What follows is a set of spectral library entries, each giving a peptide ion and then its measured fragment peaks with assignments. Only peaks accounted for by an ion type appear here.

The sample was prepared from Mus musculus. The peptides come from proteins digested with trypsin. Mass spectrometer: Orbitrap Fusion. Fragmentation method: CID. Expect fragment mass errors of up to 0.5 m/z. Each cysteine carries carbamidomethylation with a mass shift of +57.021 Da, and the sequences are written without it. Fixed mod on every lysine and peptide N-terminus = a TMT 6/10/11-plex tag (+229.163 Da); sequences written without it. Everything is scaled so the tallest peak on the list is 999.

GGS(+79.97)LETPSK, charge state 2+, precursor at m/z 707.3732
413.11 19 b3-H3PO4
526.30 11 b4-H3PO4
560.34 55 y3
655.49 22 b5-H3PO4
658.45 999 parent-H3PO4^2
661.38 39 y4
698.49 122 parent-H2O^2
753.32 27 b5
836.39 30 b6-H2O
903.51 26 y6
How sure: confident